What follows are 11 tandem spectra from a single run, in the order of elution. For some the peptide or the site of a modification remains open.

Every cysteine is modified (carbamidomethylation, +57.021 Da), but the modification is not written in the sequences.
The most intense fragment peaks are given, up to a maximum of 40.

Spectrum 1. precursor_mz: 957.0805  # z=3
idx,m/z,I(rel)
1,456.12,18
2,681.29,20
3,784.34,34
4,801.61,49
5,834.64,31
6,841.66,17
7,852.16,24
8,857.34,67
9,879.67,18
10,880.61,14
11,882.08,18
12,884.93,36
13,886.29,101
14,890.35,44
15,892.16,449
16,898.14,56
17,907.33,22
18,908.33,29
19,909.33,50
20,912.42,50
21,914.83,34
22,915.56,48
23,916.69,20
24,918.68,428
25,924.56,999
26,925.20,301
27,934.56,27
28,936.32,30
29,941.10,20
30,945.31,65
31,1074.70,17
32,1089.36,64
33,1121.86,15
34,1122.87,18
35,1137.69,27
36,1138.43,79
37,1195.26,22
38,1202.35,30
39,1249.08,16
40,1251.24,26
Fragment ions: 912.42 -> y7 | 915.56 -> b16^2 | 924.56 -> precursor-H3PO4^3
Assignment: MAS(+79.97)PKPVEVHEETAQDQERPSS(+79.97)RT
Match confidence: very weak, 35%
Alternatives: MAS(+79.97)PKPVEVHEETAQDQERPS(+79.97)SRT [very weak, 30%]; MAS(+79.97)PKPVEVHEETAQDQERPSSRT(+79.97) [very weak, 20%]; MAS(+79.97)PKPVEVHEET(+79.97)AQDQERPSSRT [very weak, 5%]
The doubt is over which residue is modified.

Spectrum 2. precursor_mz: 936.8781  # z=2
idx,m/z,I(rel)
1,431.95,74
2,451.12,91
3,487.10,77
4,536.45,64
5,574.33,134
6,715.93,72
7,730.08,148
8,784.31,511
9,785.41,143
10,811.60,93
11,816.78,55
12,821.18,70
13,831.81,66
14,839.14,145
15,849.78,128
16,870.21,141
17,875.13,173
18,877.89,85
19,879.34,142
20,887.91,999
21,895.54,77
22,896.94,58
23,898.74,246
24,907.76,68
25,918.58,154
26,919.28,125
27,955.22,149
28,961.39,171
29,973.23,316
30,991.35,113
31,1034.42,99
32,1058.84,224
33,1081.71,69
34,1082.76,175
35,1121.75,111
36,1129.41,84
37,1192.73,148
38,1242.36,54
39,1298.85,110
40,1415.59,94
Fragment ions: 487.10 -> y5 | 574.33 -> y6 +S | 784.31 -> y8 +PI | 1034.42 -> y10 +SY | 849.78 -> y16^2 | 839.14 -> b8 | 1415.59 -> y14-NH3 | 821.18 -> b8-H2O | 991.35 -> b10-H3PO4 | 887.91 -> precursor-H3PO4^2 | 785.41 -> y8 13C
Assignment: SSS(+79.97)VGS(+79.97)SSSYPISSAGPR
Match confidence: very weak, 15%
Alternatives: SSS(+79.97)VGSS(+79.97)SSYPISSAGPR [very weak, 10%]; S(+79.97)SSVGS(+79.97)SSSYPISSAGPR [very weak, 10%]; SS(+79.97)SVGS(+79.97)SSSYPISSAGPR [very weak, 10%]
The doubt is over which residue is modified.

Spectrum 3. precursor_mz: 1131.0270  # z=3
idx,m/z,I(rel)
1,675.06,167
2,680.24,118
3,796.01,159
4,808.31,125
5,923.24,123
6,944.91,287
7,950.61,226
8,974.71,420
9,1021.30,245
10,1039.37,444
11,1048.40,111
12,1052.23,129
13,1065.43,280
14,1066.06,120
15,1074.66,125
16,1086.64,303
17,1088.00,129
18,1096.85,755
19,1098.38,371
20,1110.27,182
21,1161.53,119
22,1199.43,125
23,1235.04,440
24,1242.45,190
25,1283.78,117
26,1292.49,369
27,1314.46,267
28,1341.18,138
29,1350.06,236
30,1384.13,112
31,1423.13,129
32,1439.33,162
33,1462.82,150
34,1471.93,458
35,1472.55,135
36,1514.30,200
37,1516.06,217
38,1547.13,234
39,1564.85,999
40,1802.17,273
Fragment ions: 808.31 -> y6 | 923.24 -> y7 +D | 1052.23 -> y8 +E | 1199.43 -> y9 +F | 1314.46 -> y10 +D | 680.24 -> b11^2 | 974.71 -> b16^2 | 1039.37 -> b17^2 +E | 1096.85 -> b18^2 +D | 1235.04 -> b20^2 +FE | 1292.49 -> b21^2 +D | 1350.06 -> b22^2 +D | 1471.93 -> b24^2 +DE | 1564.85 -> b25^2 +W | 1086.64 -> b26^3 +E | 1088.00 -> b18-H2O^2 | 1161.53 -> b19-H2O^2 | 1423.13 -> b24-H3PO4^2 | 1516.06 -> b25-H3PO4^2 | 1098.38 -> precursor-H3PO4^3
Assignment: S(+79.97)KAIHS(+79.97)SDEDEDDDDEEDFEDDDEWED
Match confidence: very weak, 30%
Alternatives: S(+79.97)KAIHSS(+79.97)DEDEDDDDEEDFEDDDEWED [very weak, 30%]; SKAIHS(+79.97)S(+79.97)DEDEDDDDEEDFEDDDEWED [very weak, 25%]
The doubt is over which residue is modified.

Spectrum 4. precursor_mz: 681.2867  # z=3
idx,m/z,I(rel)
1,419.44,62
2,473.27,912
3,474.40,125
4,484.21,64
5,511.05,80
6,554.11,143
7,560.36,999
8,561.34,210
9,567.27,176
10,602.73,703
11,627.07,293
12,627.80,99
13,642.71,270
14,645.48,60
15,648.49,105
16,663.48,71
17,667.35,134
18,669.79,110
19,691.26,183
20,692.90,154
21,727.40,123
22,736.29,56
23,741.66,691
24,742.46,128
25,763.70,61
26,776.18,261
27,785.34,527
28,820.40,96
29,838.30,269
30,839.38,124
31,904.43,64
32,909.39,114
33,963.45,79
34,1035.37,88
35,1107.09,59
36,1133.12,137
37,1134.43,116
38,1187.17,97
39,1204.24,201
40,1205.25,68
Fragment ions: 473.27 -> y4 | 560.36 -> y5 +S | 691.26 -> y6 +M | 838.30 -> y7 +F | 909.39 -> y8 +A | 511.05 -> b4 | 963.45 -> b8 | 567.27 -> b10^2 +GL | 1204.24 -> b11 +A | 602.73 -> b11^2 | 741.66 -> b13^2 +FM | 785.34 -> b14^2 +S | 820.40 -> y7-H2O | 484.21 -> b5-H3PO4 | 1035.37 -> b10-H3PO4 | 667.35 -> b12-H2O^2 | 692.90 -> b13-H3PO4^2 | 736.29 -> b14-H3PO4^2 | 776.18 -> b14-H2O^2 | 554.11 -> a5 or b11-H3PO4^2 | 474.40 -> y4 13C | 561.34 -> y5 13C | 839.38 -> y7 13C | 1205.25 -> b11 13C
Assignment: S(+79.97)QSQAS(+79.97)LTGLAFMSPSNR
Match confidence: weak, 50%
Alternatives: SQS(+79.97)QAS(+79.97)LTGLAFMSPSNR [very weak, 15%]; S(+79.97)QSQASLT(+79.97)GLAFMSPSNR [very weak, 10%]; S(+79.97)QS(+79.97)QASLTGLAFMSPSNR [very weak, 10%]
The doubt is over which residue is modified.

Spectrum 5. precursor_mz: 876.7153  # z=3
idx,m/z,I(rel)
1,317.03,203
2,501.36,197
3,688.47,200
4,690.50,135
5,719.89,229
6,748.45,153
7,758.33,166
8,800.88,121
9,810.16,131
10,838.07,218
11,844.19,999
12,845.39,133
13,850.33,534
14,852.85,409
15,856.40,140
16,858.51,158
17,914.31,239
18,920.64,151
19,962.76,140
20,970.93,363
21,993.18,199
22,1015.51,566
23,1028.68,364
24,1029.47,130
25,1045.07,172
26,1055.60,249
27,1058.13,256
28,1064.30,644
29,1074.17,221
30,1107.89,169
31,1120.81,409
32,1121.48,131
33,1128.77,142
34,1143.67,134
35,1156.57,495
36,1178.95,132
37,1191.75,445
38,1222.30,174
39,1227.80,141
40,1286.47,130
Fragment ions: 317.03 -> y3 +AAR | 501.36 -> y5 +LA | 758.33 -> y8 +DAA | 850.33 -> y15^2 | 914.31 -> y16^2 +Q | 970.93 -> y17^2 +L | 688.47 -> b7 | 993.18 -> b17^2 | 1028.68 -> b18^2 +A | 1064.30 -> b19^2 +A | 1120.81 -> b20^2 +L | 1156.57 -> b21^2 +A | 1191.75 -> b22^2 +A | 1227.80 -> b23^2 +A | 719.89 -> y14-H3PO4^2 | 1015.51 -> b19-H3PO4^2 | 1055.60 -> b19-H2O^2 | 1107.89 -> b21-H3PO4^2 | 1178.95 -> y21^2 or b23-H3PO4^2 | 844.19 -> precursor-H3PO4^3
Assignment: LSAITMALQYGS(+79.97)ES(+79.97)EEDAALAAAR
Match confidence: moderate, 70%
Alternatives: LSAITMALQY(+79.97)GSES(+79.97)EEDAALAAAR [very weak, 10%]; LSAITMALQY(+79.97)GS(+79.97)ESEEDAALAAAR [very weak, 5%]
The doubt is over which residue is modified.

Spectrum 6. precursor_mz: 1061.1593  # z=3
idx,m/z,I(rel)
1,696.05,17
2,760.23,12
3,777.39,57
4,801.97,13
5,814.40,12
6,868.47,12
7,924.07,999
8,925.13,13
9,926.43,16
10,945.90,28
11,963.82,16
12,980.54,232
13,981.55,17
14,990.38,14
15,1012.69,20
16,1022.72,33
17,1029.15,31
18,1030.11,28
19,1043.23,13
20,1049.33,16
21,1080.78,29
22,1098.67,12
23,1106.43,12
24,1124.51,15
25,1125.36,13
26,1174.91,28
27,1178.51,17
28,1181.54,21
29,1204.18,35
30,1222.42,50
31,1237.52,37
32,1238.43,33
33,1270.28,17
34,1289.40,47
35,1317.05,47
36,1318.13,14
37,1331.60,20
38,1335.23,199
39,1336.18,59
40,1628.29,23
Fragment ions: 924.07 -> y15^2 | 980.54 -> y16^2 +L | 1080.78 -> y18^2 +TV | 1222.42 -> b11 | 1335.23 -> b12 +L | 1237.52 -> b12-H3PO4 | 1238.43 -> b12-H3PO4 13C | 1336.18 -> b12 13C
Assignment: SVS(+79.97)VTSITS(+79.97)TVLPPVYNQQNEDTCIIR
Match confidence: very weak, 15%
Alternatives: S(+79.97)VSVTSITS(+79.97)TVLPPVYNQQNEDTCIIR [very weak, 15%]; SVSVTS(+79.97)ITS(+79.97)TVLPPVYNQQNEDTCIIR [very weak, 15%]; SVS(+79.97)VTS(+79.97)ITSTVLPPVYNQQNEDTCIIR [very weak, 5%]
The doubt is over which residue is modified.

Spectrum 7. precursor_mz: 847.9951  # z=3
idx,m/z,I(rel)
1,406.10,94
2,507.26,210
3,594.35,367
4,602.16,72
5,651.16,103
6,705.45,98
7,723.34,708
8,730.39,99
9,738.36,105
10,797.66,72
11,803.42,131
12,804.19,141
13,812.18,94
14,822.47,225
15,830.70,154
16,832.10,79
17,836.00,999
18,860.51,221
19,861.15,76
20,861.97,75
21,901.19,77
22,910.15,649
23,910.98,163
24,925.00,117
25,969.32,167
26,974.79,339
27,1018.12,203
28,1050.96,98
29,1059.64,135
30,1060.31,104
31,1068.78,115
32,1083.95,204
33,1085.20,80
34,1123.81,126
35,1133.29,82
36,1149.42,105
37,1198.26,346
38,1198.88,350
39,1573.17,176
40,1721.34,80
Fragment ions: 406.10 -> y3 +QMK | 507.26 -> y4 +T | 594.35 -> y5 +S | 723.34 -> y6 +E | 822.47 -> y7 +V | 602.16 -> b5 | 910.15 -> b14^2 | 974.79 -> b15^2 +E | 1068.78 -> b17^2 +ST | 1133.29 -> b18^2 +Q | 1198.88 -> b19^2 +M | 705.45 -> y6-H2O | 738.36 -> b12-H3PO4^2 | 812.18 -> b13-H3PO4^2 | 901.19 -> b14-H2O^2 | 1083.95 -> b18-H3PO4^2 | 1123.81 -> b18-H2O^2 | 969.32 -> y8 or b16-H3PO4^2
Assignment: VQLNFS(+79.97)DS(+79.97)DYEDFVESTQMK
Match confidence: weak, 40%
Alternatives: VQLNFSDS(+79.97)DY(+79.97)EDFVESTQMK [very weak, 25%]; VQLNFS(+79.97)DSDY(+79.97)EDFVESTQMK [very weak, 20%]
The doubt is over which residue is modified.

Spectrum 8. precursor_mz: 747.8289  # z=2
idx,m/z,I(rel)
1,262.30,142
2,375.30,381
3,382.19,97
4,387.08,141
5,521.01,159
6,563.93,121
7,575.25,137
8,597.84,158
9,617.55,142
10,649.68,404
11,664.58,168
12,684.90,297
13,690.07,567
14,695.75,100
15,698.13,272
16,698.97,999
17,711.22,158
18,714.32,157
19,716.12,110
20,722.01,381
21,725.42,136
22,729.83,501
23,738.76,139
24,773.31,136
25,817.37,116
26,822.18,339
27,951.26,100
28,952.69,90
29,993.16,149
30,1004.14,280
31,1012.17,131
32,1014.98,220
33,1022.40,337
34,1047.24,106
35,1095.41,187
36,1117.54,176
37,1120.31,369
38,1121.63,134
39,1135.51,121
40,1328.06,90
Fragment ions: 262.30 -> y2 +SR | 375.30 -> y3 +L | 575.25 -> y5 +SI | 817.37 -> y7 +LE | 664.58 -> y11^2 | 382.19 -> b3 +S(+79.97)LT | 1120.31 -> b9 | 773.31 -> b6-H2O | 822.18 -> b7-H3PO4 | 1022.40 -> b9-H3PO4 | 1135.51 -> b10-H3PO4 | 698.97 -> precursor-H3PO4^2 | 738.76 -> precursor-H2O^2
Assignment: S(+79.97)LTES(+79.97)LESILSR
Match confidence: strong, 85%
Alternatives: SLT(+79.97)ES(+79.97)LESILSR [very weak, 5%]
The doubt is over which residue is modified.

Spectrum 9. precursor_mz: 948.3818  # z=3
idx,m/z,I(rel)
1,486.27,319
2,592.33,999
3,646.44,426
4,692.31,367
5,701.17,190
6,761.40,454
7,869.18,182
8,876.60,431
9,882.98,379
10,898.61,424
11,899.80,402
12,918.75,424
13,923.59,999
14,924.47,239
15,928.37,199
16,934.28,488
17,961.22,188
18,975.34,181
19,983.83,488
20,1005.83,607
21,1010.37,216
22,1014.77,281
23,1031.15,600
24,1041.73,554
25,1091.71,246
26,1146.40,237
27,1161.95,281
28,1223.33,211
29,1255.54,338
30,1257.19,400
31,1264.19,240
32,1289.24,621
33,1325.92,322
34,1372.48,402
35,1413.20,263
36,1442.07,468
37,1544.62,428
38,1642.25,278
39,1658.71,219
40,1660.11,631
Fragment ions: 646.44 -> y6 | 761.40 -> y7 +D | 592.33 -> y11^2 | 961.22 -> b8 | 1041.73 -> b17^2 | 692.31 -> y13-H3PO4^2 | 1161.95 -> y20-H2O^2 | 701.17 -> b6-H2O | 486.27 -> y9^2 or b4-NH3
Assignment: (-17.03)-QFDEESLES(+79.97)FSS(+79.97)MPDPIDPTTVTK
Match confidence: weak, 50%
Alternatives: (-17.03)-QFDEESLESFS(+79.97)S(+79.97)MPDPIDPTTVTK [very weak, 15%]; (-17.03)-QFDEES(+79.97)LESFSS(+79.97)MPDPIDPTTVTK [very weak, 15%]
The doubt is over which residue is modified.

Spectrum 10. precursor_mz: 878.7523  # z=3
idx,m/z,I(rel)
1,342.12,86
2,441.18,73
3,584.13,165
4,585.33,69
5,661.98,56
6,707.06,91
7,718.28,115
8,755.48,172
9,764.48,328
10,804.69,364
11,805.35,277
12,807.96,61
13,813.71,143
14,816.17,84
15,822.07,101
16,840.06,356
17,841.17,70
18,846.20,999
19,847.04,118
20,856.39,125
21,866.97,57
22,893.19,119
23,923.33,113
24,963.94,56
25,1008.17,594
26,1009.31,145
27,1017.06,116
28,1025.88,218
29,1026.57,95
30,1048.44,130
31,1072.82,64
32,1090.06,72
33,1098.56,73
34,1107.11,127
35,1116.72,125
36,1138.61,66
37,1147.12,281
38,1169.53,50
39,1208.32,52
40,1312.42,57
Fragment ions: 342.12 -> y2 +S(+79.97)R | 441.18 -> y3 +V | 707.06 -> y5 +S(+79.97)V | 822.07 -> y6 +D | 893.19 -> y7 +A | 1008.17 -> y8 +D | 1107.11 -> y9 +V | 1208.32 -> y10 +T | 661.98 -> y11^2 +N | 718.28 -> y12^2 +L | 856.39 -> y14^2 +YL | 1025.88 -> y17^2 +PEL | 1090.06 -> y18^2 +Q | 584.13 -> b6 | 923.33 -> b9 +PEL | 764.48 -> b14^2 | 813.71 -> b15^2 +V | 1147.12 -> b21^2 | 755.48 -> b14-H2O^2 | 804.69 -> b15-H2O^2 | 1048.44 -> b20-H3PO4^2 or b19^2 | 846.20 -> precursor-H3PO4^3
Assignment: LGLTAQPELYLLNTVDADS(+79.97)VVS(+79.97)R
Match confidence: very strong, 99%

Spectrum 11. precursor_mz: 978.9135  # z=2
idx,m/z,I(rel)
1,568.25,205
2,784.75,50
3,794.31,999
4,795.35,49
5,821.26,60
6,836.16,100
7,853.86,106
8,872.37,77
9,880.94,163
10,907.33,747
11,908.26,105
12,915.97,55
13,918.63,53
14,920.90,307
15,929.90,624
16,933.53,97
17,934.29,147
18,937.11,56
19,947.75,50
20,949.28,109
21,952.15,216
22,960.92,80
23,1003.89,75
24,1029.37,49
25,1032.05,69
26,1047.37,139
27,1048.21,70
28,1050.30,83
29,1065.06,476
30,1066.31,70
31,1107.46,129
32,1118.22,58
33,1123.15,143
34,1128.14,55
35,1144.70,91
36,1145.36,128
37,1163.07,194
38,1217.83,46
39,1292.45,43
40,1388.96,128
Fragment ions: 568.25 -> y5 | 794.31 -> y7 +PE | 907.33 -> y8 +L | 1107.46 -> y10 +SL | 937.11 -> b7 | 1050.30 -> b8 +L | 952.15 -> b8-H3PO4 | 1145.36 -> b9-H2O | 929.90 -> precursor-H3PO4^2 | 908.26 -> y8 13C
Assignment: LS(+79.97)SS(+79.97)WESLLPEPAHPF
Match confidence: weak, 40%
Alternatives: LSS(+79.97)S(+79.97)WESLLPEPAHPF [very weak, 30%]; LS(+79.97)S(+79.97)SWESLLPEPAHPF [very weak, 10%]
The doubt is over which residue is modified.

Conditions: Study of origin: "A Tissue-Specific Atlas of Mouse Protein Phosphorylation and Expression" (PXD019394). Sample source (organism): Mus musculus. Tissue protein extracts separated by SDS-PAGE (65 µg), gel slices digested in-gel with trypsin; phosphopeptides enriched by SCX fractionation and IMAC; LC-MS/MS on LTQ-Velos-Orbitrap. Sample conditions: run type: fraction series; material: testis; extract: phosphopeptides, SCX-IMAC enrichment; fraction: 1. Peptides were produced with trypsin as the protease. Fragmentation: CID. Fragments were measured at unit resolution, so match them within 0.5 m/z.